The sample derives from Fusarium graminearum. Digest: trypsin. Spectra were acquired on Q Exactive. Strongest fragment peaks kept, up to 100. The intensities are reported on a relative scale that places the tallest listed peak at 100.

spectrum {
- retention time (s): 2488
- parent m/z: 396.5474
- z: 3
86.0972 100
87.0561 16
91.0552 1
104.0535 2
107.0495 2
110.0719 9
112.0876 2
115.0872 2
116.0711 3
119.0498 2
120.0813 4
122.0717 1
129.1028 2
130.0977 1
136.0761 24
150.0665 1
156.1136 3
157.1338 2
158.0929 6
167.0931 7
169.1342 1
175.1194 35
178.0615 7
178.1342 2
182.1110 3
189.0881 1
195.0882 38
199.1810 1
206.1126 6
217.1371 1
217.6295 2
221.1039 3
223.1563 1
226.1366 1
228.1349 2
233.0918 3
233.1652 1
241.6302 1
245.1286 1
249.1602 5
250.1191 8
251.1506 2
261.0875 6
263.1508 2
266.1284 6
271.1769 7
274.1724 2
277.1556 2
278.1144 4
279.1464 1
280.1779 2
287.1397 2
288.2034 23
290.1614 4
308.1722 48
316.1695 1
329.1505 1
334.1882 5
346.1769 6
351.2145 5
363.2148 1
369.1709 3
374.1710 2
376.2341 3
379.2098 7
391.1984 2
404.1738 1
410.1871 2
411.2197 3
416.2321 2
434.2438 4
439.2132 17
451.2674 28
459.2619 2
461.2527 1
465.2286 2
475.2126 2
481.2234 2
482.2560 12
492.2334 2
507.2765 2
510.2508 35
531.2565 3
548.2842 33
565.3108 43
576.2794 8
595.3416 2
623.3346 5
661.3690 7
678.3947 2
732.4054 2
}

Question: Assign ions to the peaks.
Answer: y1 +R (175.1194), y2 +L (288.2034), y3 +Y (451.2674), y3++ (226.1366), y4 +N (565.3108), y5 +L (678.3947), b2 +GH (195.0882), b3 +L (308.1722), b4 +M (439.2132), b5 +A (510.2508), b6 +L (623.3346), y1-NH3 (158.0929), y2-NH3 (271.1769), y3-NH3 (434.2438), y4-NH3 (548.2842), y5-NH3 (661.3690), y6-NH3 (732.4054), b3-H2O (290.1614), a2 (167.0931), a3 (280.1779), a4 (411.2197), a5 (482.2560), a6 (595.3416), internal-HL-CO (223.1563), internal-LN (228.1349), internal-YL-CO (249.1602), internal-NY-CO (250.1191), internal-HL (251.1506), internal-YL (277.1556), internal-NY (278.1144), internal-LMA (316.1695), internal-LNY (391.1984), imm. L/I (86.0972), imm. N (87.0561), imm. M (104.0535), imm. H (110.0719), imm. R-NH3 (112.0876), imm. Y (136.0761)

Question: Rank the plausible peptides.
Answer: GHLMALNYLR
Estimated confidence: 90%

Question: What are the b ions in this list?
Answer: b2, b3, b4, b5 and b6.

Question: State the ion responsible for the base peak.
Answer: At m/z 86.0972 the ion is imm. L/I, which denotes the immonium ion of leucine or isoleucine.